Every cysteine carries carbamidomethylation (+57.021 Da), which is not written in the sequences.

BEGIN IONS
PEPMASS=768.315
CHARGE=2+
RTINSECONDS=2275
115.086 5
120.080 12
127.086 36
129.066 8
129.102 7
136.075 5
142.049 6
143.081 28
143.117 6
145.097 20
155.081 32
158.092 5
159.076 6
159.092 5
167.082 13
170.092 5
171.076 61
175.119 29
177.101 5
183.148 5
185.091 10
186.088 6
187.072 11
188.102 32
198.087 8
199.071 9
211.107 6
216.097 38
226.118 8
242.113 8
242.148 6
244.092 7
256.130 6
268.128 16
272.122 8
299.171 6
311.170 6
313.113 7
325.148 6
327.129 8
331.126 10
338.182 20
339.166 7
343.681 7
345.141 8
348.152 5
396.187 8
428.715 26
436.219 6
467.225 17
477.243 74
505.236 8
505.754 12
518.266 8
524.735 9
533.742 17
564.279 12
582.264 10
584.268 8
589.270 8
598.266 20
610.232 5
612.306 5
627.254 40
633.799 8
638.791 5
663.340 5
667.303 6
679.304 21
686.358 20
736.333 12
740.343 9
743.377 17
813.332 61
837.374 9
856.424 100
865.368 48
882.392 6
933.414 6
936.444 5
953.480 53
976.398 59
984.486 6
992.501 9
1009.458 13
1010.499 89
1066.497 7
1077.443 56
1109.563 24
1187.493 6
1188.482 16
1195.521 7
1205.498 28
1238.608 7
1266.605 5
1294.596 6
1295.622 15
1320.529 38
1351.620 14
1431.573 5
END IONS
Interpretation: NTDQTYWCEYR
Est. probability: 99%
Elemental formula: C66H90N18O23S; Cleavages seen: 9 of 10; From protein: Fibroblast growth factor-binding protein 2 (FGFBP2, Q9BYJ0); Position in protein: 65-75; Taxon: Homo sapiens; Measured neutral mass: 1534.615 Da
Ions assigned:
136.08  immonium Y
158.09  y1-NH3+
159.09  immonium W
175.12  y1+
188.10  a2+
198.09  b2-H2O+
199.07  b2-NH3+
216.10  b2+
313.11  b3-H2O+
327.13  TDQ-H2O internal
331.13  b3+
338.18  y2+
345.14  TDQ internal
467.23  y3+
610.23  y4-NH3+
627.25  y4+
813.33  y5+
976.40  y6+
1077.44  y7+
1187.49  y8-H2O+
1188.48  y8-NH3+
1205.50  y8+
1320.53  y9+

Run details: Organism: Homo sapiens. Experimental condition: material: intervertebral disc; clinical group: degenerative disc disease. Digest: trypsin. Acquisition details: instrument Q Exactive HF, fragmentation HCD.